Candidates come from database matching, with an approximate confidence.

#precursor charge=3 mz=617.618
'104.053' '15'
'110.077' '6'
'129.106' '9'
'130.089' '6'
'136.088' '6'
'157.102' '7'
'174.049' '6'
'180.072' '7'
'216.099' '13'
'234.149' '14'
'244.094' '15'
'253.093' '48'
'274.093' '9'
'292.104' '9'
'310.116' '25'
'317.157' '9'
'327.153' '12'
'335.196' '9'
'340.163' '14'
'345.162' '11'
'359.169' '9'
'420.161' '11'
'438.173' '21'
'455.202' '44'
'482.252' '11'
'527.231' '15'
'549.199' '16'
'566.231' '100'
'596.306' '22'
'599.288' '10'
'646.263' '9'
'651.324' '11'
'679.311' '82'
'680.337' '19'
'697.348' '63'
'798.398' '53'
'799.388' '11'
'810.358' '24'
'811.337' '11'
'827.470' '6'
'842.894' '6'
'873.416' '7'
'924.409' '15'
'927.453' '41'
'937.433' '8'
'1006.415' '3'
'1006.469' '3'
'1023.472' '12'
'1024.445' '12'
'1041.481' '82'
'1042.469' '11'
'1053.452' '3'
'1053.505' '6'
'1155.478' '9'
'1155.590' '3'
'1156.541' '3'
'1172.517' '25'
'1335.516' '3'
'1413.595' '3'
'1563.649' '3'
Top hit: DHGQQIMNETTNFTSK
ID confidence: 0.99
Elemental formula: C76H119N23O29S; Explained intensity: 77%; Order not shown by the fragments: D1-H2, S15-K16
Peaks accounted for:
b5	566.23
b6	679.31
y9	1041.48
y6	697.35
y7	798.40
b2	253.09
y8	927.45
b3	310.12
y10	1172.52
b7	810.36
y5	596.31
b4	438.17
y6-NH3	680.34
b5-NH3	549.20
b8	924.41
Imm-M	104.05
int NE	244.09
b9^2	527.23
y2	234.15
b6^2	340.16
int TN	216.10
y9-NH3	1024.45
y9-H2O	1023.47
b4-H2O	420.16
y4	482.25
a6	651.32
y10-NH3	1155.48
b3-H2O	292.10
y3	335.20
b9	1053.45

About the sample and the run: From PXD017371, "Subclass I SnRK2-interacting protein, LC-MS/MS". Species of origin: Arabidopsis thaliana. Subclass I SnRK2-GFP or GFP-only expressing Arabidopsis seedlings were treated with mannitol and immunoprecipitated with anti-GFP beads to find interacting proteins. Identified by LC-MS/MS, with GFP-only plants as the control for nonspecific binders. Protein digestion was performed with trypsin. The data come from TripleTOF 5600.